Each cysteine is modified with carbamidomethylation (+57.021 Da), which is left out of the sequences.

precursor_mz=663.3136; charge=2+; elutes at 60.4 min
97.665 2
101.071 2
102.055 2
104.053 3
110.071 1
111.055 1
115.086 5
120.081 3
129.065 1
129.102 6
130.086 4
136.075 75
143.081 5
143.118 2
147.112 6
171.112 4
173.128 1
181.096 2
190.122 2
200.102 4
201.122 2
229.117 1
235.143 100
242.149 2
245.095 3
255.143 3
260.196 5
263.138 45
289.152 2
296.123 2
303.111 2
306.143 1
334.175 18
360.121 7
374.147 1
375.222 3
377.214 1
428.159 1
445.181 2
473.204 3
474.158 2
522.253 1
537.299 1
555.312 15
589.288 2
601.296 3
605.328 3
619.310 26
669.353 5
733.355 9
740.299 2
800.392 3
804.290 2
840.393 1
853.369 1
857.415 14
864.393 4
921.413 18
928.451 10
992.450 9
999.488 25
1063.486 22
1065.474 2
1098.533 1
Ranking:
1. YVAAGMNPM[+15.9949]DLK 99%
Calculated mass: 1324.6155 Da
Backbone bonds with an ion: 10 of 11
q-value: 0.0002
Neutral mass: 1324.613 Da
Assigned peaks: 101.07 int AG-CO | 104.05 imm M | 115.09 int AA-CO | 129.07 int AG | 129.10 y1-H2O | 130.09 y1-NH3 | 136.08 imm Y | 143.08 int AA | 143.12 int VA-CO | 147.11 y1 | 171.11 int VA | 200.10 int AAG | 201.12 int DL-CO | 229.12 int DL | 235.14 a2 | 242.15 int VAA | 245.10 int PM[+15.9949] | 260.20 y2 | 263.14 b2 | 303.11 int GMN | 334.18 b3 | 360.12 int PM[+15.9949]D | 374.15 int AGMN | 375.22 y3 | 473.20 int PM[+15.9949]DL | 522.25 y4 | 555.31 y5-CH4SO | 601.30 y5-H2O | 619.31 y5 | 669.35 y6-CH4SO | 733.36 y6 | 800.39 y7-CH4SO | 857.42 y8-CH4SO | 864.39 y7 | 921.41 y8 | 928.45 y9-CH4SO | 992.45 y9 | 999.49 y10-CH4SO | 1063.49 y10

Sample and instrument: Digestion: trypsin. Fragmentation was carried out by HCD, with Q Exactive Plus as the instrument.